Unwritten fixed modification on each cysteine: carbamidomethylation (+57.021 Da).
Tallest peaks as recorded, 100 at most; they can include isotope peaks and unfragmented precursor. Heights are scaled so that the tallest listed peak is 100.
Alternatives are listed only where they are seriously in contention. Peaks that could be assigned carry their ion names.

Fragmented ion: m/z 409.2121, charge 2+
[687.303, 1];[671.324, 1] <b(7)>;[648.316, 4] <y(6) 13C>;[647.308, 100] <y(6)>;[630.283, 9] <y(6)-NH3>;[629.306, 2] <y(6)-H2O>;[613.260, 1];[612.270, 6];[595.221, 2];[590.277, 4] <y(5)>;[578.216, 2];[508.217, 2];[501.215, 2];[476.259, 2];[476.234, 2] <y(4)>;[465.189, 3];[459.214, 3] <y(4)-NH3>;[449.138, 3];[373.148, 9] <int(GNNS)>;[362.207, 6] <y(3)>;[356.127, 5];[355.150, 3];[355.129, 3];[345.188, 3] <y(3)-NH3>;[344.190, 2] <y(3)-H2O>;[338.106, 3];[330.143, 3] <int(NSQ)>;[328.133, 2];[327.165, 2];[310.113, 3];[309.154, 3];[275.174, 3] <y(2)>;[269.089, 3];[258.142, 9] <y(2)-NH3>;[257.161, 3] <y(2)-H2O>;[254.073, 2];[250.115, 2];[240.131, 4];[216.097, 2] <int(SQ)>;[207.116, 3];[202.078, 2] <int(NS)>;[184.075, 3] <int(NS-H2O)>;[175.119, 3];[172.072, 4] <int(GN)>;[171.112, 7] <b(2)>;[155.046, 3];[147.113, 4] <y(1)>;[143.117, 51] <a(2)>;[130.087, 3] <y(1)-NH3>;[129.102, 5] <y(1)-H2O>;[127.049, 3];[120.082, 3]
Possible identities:
  GIGNNSQK (confidence 99%)
Theoretical neutral mass: 816.4090 Da
Error: +0.8 ppm
Share of listed intensity explained: 77%
Bond coverage: 6 of 7
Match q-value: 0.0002
Measured neutral mass: 816.410 Da
Order not shown by the fragments: G1-I2

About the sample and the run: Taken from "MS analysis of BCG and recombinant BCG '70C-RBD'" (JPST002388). Cleaved with trypsin. Spectra from TripleTOF 5600.